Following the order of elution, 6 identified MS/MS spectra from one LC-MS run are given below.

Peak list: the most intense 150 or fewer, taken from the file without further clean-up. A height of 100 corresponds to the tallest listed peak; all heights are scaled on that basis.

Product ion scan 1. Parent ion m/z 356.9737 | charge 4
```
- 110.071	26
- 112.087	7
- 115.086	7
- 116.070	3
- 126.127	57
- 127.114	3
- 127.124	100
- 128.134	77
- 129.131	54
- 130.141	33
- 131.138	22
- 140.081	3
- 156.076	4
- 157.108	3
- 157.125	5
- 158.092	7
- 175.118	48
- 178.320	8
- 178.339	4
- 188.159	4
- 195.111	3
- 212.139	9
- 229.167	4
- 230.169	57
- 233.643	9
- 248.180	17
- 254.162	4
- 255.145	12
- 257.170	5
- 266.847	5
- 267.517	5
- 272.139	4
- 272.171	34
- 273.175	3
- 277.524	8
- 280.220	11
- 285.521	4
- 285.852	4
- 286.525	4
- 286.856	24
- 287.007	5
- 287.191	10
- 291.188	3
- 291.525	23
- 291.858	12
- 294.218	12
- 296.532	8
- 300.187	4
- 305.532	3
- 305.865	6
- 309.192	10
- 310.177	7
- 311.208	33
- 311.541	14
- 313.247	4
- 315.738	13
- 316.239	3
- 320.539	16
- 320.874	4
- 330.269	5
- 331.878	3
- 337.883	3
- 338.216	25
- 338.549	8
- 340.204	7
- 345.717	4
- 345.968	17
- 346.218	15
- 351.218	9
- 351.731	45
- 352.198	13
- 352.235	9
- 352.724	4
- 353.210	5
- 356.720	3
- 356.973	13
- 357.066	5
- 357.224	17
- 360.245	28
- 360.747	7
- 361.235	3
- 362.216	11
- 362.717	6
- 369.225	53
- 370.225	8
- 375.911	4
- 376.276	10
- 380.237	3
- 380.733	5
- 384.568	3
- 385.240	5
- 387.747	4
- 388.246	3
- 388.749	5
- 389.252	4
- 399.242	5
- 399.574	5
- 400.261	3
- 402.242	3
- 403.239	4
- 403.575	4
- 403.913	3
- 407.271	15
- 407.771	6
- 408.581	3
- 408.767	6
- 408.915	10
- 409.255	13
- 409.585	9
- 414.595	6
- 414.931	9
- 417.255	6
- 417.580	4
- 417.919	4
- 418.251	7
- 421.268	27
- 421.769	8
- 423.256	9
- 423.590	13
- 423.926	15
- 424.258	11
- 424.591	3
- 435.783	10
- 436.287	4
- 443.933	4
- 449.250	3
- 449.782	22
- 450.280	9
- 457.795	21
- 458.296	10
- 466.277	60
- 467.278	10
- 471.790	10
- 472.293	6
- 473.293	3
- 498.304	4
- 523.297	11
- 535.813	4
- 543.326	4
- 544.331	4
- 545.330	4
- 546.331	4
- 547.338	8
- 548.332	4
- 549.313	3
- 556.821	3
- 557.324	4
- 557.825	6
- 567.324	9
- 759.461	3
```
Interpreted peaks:
175.12  y1 +R
272.17  y2 +P
369.23  y3 +P
466.28  y4 +P
233.64  y4 2+
567.32  y5 +T
362.22  y6 2+ +R
294.22  b1 2+ +[+229.1629]-K[+229.1629]
351.73  b2 2+ +D
286.86  b3 3+ +R
320.54  b4 3+ +T
385.24  b6 3+ +PP
157.11  y1-H2O
158.09  y1-NH3
254.16  y2-H2O
255.15  y2-NH3
352.20  y3-NH3
449.25  y4-NH3
549.31  y5-H2O
353.21  y6-H2O 2+
421.27  b3-NH3 2+
471.79  b4-NH3 2+
356.97  p 4+
112.09  Imm-R-NH3
230.17  cleaved tag
126.13  reporter ion
127.12  reporter ion
128.13  reporter ion
129.13  reporter ion
130.14  reporter ion
131.14  reporter ion
273.18  y2 isotope
287.19  b3 3+ isotope
320.87  b4 3+ isotope
352.24  b2 2+ isotope
357.22  p 4+ isotope
362.72  y6 2+ isotope
370.23  y3 isotope
421.77  b3-NH3 2+ isotope
467.28  y4 isotope
472.29  b4-NH3 2+ isotope
Plausible peptides:
* [+229.1629]-K[+229.1629]DRTPPPR, firm
Order taken from the database: none

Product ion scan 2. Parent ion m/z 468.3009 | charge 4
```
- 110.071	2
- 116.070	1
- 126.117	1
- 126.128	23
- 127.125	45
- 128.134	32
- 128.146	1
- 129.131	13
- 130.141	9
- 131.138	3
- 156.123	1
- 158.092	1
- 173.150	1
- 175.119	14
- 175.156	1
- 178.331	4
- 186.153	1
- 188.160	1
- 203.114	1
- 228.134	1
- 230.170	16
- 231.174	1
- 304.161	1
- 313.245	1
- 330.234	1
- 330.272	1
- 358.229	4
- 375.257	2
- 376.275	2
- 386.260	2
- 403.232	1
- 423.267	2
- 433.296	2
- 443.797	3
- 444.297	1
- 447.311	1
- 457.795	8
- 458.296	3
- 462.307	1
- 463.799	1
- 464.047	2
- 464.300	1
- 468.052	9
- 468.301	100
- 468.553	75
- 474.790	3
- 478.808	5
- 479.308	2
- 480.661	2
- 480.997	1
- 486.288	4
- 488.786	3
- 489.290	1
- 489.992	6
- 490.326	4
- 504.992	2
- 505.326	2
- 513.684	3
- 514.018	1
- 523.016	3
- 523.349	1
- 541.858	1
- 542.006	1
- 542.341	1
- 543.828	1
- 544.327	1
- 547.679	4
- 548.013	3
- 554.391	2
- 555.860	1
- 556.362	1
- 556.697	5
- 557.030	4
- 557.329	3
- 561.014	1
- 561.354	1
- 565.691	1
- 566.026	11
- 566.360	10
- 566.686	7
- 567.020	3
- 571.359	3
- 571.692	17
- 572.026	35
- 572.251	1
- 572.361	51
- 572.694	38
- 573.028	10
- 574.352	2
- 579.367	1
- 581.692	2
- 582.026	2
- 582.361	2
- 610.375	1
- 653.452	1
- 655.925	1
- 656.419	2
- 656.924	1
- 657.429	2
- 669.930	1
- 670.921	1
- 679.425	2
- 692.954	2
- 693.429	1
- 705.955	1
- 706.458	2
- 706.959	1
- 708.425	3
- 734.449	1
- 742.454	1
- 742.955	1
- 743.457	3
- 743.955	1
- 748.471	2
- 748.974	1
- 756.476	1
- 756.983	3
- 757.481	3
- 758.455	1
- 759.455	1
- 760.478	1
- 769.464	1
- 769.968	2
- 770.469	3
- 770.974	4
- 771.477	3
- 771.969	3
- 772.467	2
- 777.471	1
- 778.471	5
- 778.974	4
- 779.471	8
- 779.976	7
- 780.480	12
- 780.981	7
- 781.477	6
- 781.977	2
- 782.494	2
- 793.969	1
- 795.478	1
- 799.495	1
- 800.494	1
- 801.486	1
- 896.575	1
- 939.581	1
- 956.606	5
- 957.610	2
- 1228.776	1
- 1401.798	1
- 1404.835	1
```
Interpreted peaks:
175.12  y1 +R
304.16  y2 +E
403.23  y3 +V
760.48  y4 +K[+229.1629]
956.61  y6 +PV
478.81  y6 2+
657.43  y7 2+ +K[+229.1629]
692.95  y8 2+ +A
462.31  y8 3+
756.98  y9 2+ +Q
504.99  y9 3+
358.23  b1 +[+229.1629]-Q
486.29  b2 +Q
557.33  b3 +A
457.80  b4 2+ +K[+229.1629]
555.86  b6 2+ +PV
489.99  b7 3+ +K[+229.1629]
523.02  b8 3+ +V
566.03  b9 3+ +E
158.09  y1-NH3
743.46  y4-NH3
939.58  y6-NH3
748.47  y9-NH3 2+
896.58  b4-H2O
330.23  a1
463.80  p-H2O 4+
464.05  p-NH3 4+
468.30  p 4+
554.39  int(K[+229.1629]PV)
653.45  int(PVK[+229.1629]V)
782.49  int(PVK[+229.1629]VE)
230.17  cleaved tag
126.12  reporter ion
126.13  reporter ion
127.13  reporter ion
128.13  reporter ion
129.13  reporter ion
130.14  reporter ion
131.14  reporter ion
231.17  cleaved tag isotope
458.30  b4 2+ isotope
464.30  p-NH3 4+ isotope
468.55  p 4+ isotope
479.31  y6 2+ isotope
490.33  b7 3+ isotope
505.33  y9 3+ isotope
523.35  b8 3+ isotope
556.36  b6 2+ isotope
566.36  b9 3+ isotope
748.97  y9-NH3 2+ isotope
757.48  y9 2+ isotope
957.61  y6 isotope
Plausible peptides:
* [+229.1629]-QQAK[+229.1629]PVK[+229.1629]VER, firm
Source protein: Hepatoma-derived growth factor-related protein 2 (HDGFL2, Q7Z4V5) | Taxon: Homo sapiens | Order taken from the database: P5-V6

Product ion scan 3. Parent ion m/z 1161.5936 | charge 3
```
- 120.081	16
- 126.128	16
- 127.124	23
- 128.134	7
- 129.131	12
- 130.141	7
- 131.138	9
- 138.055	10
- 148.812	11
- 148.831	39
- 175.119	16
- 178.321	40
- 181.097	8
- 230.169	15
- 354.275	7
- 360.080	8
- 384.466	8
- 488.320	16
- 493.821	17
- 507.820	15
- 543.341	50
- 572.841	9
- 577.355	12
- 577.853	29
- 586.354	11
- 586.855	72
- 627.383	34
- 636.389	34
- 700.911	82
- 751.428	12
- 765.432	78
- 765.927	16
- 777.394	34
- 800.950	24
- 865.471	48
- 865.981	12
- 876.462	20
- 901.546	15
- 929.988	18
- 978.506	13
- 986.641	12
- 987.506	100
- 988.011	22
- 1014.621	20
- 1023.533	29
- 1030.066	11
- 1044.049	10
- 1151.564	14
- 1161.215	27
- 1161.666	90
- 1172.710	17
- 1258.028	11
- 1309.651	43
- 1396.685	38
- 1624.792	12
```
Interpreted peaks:
175.12  y1 +R
488.32  y4 +TVI
777.39  y6 +C[+57.0215]E
876.46  y7 +V
1023.53  y8 +F
1309.65  y11 +GTQ
1396.69  y12 +S
1624.79  y14 +DL
901.55  b4
507.82  b5 2+ +I
543.34  b6 2+ +A
1172.71  b7 +S
586.86  b7 2+
636.39  b8 2+ +V
700.91  b9 2+ +E
765.43  b10 2+ +E
800.95  b11 2+ +A
865.47  b12 2+ +E
929.99  b13 2+ +E
987.51  b14 2+ +D
1044.05  b15 2+ +L
577.85  b7-H2O 2+
627.38  b8-H2O 2+
978.51  b14-H2O 2+
120.08  Imm-F
230.17  cleaved tag
126.13  reporter ion
127.12  reporter ion
128.13  reporter ion
129.13  reporter ion
130.14  reporter ion
131.14  reporter ion
765.93  b10 2+ isotope
988.01  b14 2+ isotope
Plausible peptides:
* [+229.1629]-K[+229.1629]AENIASVEEAEEDLSGTQFVC[+57.0215]ETVIR, firm
Source protein: Next to BRCA1 gene 1 protein (NBR1, Q14596) | Taxon: Homo sapiens | Order taken from the database: K1-N4, G17-Q19, C22-E23, T24-I26

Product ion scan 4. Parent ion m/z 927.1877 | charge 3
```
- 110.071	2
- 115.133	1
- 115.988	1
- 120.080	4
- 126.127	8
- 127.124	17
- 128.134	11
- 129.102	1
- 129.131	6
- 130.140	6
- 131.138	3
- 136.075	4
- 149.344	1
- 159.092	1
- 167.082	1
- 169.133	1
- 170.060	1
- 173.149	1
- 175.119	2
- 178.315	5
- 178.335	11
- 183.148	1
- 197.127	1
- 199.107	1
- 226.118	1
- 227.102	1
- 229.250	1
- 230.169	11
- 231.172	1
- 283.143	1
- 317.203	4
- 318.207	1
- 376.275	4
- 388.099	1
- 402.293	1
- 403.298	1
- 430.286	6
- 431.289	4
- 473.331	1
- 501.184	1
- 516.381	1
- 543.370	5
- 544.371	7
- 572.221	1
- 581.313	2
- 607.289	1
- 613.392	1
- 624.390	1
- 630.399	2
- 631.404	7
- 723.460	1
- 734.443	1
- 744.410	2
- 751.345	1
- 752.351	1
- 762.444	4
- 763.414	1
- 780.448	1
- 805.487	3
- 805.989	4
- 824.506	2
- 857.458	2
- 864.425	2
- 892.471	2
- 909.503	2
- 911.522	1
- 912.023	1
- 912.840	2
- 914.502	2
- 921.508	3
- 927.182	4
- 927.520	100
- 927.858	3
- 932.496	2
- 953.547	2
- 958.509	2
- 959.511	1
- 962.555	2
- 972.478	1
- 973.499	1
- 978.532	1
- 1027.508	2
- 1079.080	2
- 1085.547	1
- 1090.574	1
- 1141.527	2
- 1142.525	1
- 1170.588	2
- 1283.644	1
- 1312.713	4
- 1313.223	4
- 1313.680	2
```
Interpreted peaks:
376.28  y1 +K[+229.1629]
624.39  y3 +FT
723.46  y4 +V
824.51  y5 +T
953.55  y6 +E
805.49  y9 2+ +LWK[+229.1629]
911.52  y11 2+ +PD
581.31  b3 +[+229.1629]-TYS
857.46  b5 +YL
958.51  b6 +T
1170.59  b8 +PD
978.53  b12 2+
921.51  p-NH3 3+
927.18  p 3+
120.08  Imm-F
136.08  Imm-Y
159.09  Imm-W
230.17  cleaved tag
126.13  reporter ion
127.12  reporter ion
128.13  reporter ion
129.13  reporter ion
130.14  reporter ion
131.14  reporter ion
231.17  cleaved tag isotope
805.99  y9 2+ isotope
912.02  y11 2+ isotope
959.51  b6 isotope
Plausible peptides:
* [+229.1629]-TYSYLTPDLWK[+229.1629]ETVFTK[+229.1629], firm
Source protein: Small ribosomal subunit protein uS5 (RPS2, P15880) | Taxon: Homo sapiens | Order taken from the database: T1-S3, Y4-L5, P7-D8, L9-K11, F15-T16

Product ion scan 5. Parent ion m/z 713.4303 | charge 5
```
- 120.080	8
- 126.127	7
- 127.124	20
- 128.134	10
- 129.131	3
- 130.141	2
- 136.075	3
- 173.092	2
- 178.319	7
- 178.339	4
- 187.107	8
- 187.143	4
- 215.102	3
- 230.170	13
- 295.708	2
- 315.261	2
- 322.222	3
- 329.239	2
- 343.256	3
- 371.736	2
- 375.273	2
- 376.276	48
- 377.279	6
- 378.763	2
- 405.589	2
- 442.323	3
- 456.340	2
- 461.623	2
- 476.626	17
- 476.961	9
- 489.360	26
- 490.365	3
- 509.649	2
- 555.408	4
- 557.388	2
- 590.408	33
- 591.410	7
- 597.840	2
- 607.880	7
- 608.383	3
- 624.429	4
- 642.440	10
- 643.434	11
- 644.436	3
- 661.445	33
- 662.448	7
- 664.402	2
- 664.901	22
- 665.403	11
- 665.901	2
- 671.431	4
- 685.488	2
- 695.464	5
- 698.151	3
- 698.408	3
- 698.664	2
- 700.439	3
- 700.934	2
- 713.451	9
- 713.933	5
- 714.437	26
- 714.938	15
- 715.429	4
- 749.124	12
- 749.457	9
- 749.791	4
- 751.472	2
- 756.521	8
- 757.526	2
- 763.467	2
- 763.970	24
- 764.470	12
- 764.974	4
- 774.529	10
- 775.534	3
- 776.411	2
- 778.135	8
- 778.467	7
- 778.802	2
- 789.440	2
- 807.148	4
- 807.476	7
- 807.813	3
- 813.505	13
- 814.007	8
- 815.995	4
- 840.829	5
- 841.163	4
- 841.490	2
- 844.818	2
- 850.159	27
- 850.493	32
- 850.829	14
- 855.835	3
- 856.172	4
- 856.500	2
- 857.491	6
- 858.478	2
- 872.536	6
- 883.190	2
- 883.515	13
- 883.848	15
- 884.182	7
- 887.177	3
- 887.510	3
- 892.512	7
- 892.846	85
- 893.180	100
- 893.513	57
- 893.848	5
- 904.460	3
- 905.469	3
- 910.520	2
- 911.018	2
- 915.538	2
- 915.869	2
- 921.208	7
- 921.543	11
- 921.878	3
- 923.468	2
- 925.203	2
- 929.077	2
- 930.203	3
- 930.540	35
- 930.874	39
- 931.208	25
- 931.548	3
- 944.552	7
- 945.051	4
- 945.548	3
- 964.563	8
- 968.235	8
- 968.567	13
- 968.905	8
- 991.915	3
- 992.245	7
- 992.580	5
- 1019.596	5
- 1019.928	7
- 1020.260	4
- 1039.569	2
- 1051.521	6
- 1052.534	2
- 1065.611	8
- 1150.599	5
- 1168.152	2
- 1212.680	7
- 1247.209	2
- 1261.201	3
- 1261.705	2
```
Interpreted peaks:
376.28  y1 +K[+229.1629]
489.36  y2 +L
590.41  y3 +T
295.71  y3 2+
661.45  y4 +A
774.53  y5 +L
343.26  b1 +[+229.1629]-I
456.34  b2 +L
557.39  b3 +T
671.43  b5 +GG
857.49  b7 +AD
607.88  b8 2+ +K[+229.1629]
664.90  b9 2+ +N
763.97  b11 2+ +VV
813.51  b12 2+ +V
944.55  b14 2+ +FD
749.12  b15 3+ +K[+229.1629]
778.14  b16 3+ +S
807.15  b17 3+ +S
850.16  b18 3+ +E
892.85  b19 3+ +Q
930.54  b20 3+ +I
968.24  b21 3+ +L
991.92  b22 3+ +A
643.43  y4-H2O
322.22  y4-H2O 2+
756.52  y5-H2O
378.76  y5-H2O 2+
315.26  a1
173.09  int(AT)
120.08  Imm-F
230.17  cleaved tag
126.13  reporter ion
127.12  reporter ion
128.13  reporter ion
129.13  reporter ion
130.14  reporter ion
377.28  y1 isotope
490.37  y2 isotope
591.41  y3 isotope
608.38  b8 2+ isotope
644.44  y4-H2O isotope
662.45  y4 isotope
665.40  b9 2+ isotope
665.90  b9 2+ 2nd isotope
749.46  b15 3+ isotope
749.79  b15 3+ 2nd isotope
757.53  y5-H2O isotope
764.47  b11 2+ isotope
764.97  b11 2+ 2nd isotope
775.53  y5 isotope
778.47  b16 3+ isotope
778.80  b16 3+ 2nd isotope
807.48  b17 3+ isotope
807.81  b17 3+ 2nd isotope
814.01  b12 2+ isotope
850.49  b18 3+ isotope
850.83  b18 3+ 2nd isotope
893.18  b19 3+ isotope
893.51  b19 3+ 2nd isotope
893.85  b19 3+ 3rd isotope
930.87  b20 3+ isotope
931.21  b20 3+ 2nd isotope
931.55  b20 3+ 3rd isotope
945.05  b14 2+ isotope
945.55  b14 2+ 2nd isotope
968.57  b21 3+ isotope
968.91  b21 3+ 2nd isotope
992.25  b22 3+ isotope
992.58  b22 3+ 2nd isotope
Plausible peptides:
* [+229.1629]-ILTGGADK[+229.1629]NVVVFDK[+229.1629]SSEQILATLK[+229.1629], firm
Source protein: Pre-mRNA-processing factor 19 (PRPF19, Q9UMS4) | Taxon: Homo sapiens | Order taken from the database: A6-D7, F13-D14

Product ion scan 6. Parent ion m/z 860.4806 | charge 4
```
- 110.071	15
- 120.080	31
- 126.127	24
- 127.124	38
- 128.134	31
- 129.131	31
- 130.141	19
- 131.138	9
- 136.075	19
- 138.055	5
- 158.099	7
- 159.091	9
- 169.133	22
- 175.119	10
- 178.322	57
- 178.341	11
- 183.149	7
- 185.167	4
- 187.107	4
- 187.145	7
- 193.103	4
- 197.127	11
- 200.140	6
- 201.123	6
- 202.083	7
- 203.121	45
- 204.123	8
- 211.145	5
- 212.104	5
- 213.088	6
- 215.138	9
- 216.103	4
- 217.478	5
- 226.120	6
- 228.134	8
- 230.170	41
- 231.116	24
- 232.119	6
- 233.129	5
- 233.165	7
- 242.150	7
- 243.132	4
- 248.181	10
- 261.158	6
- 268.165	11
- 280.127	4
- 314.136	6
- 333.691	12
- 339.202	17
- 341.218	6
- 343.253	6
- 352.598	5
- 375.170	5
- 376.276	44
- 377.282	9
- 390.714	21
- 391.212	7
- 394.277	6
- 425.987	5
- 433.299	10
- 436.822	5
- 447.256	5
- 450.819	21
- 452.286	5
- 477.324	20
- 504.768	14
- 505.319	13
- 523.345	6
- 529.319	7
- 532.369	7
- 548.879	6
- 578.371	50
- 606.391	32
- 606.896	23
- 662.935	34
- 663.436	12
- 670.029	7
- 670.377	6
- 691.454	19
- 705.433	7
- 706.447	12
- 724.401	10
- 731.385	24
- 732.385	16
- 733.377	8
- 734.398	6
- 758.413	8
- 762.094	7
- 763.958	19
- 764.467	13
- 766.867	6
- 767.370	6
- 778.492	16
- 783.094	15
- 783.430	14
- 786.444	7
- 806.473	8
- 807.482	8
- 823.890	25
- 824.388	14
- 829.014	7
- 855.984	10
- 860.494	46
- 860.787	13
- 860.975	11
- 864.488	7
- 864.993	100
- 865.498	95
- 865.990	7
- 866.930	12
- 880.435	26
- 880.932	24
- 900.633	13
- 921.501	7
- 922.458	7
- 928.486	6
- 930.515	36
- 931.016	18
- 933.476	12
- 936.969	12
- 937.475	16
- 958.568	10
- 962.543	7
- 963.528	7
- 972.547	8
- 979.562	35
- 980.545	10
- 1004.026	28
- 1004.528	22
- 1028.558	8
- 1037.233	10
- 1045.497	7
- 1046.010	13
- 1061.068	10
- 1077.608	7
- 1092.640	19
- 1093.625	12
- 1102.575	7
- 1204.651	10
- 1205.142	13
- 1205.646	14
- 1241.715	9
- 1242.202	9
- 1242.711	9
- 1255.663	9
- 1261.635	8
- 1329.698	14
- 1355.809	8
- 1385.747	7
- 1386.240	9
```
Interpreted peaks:
376.28  y1 +K[+229.1629]
477.32  y2 +T
578.37  y3 +T
691.45  y4 +I
778.49  y5 +S
979.56  y7 +NS
1092.64  y8 +I
855.98  y13 2+
394.28  b3 2+ +[+229.1629]-K[+229.1629]IS
900.63  b4 +I
450.82  b4 2+
548.88  b6 2+ +PV
606.39  b7 2+ +D
662.94  b8 2+ +I
706.45  b9 2+ +S
763.96  b10 2+ +D
807.48  b11 2+ +S
864.99  b12 2+ +D
930.52  b13 2+ +M
1004.03  b14 2+ +M[+15.9949]
962.54  y7-NH3
1261.64  y21-NH3 2+
921.50  b13-H2O 2+
341.22  int(LNI)
375.17  int(M[+15.9949]LN)
230.17  cleaved tag
126.13  reporter ion
127.12  reporter ion
128.13  reporter ion
129.13  reporter ion
130.14  reporter ion
131.14  reporter ion
377.28  y1 isotope
606.90  b7 2+ isotope
663.44  b8 2+ isotope
865.50  b12 2+ isotope
931.02  b13 2+ isotope
1004.53  b14 2+ isotope
Plausible peptides:
* [+229.1629]-K[+229.1629]ISIPVDISDSDMM[+15.9949]LNIINSSITTK[+229.1629], good
* [+229.1629]-K[+229.1629]ISIPVDISDSDM[+15.9949]MLNIINSSITTK[+229.1629], speculative
These differ only in where the modification sits.
Source protein: T-complex protein 1 subunit gamma (CCT3, P49368) | Taxon: Homo sapiens | Order taken from the database: K1-S3, P5-V6, L15-I17, N19-S20

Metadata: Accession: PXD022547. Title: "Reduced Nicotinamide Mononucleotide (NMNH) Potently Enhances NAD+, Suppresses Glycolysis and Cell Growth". The origin of the sample is Homo sapiens. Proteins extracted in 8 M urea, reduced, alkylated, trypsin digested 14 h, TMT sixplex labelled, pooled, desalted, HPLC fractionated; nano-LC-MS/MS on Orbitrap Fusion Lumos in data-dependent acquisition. The sample: material: cultured cells. Protein cleavage by trypsin. How were the spectra acquired? On Orbitrap Fusion Lumos, using HCD.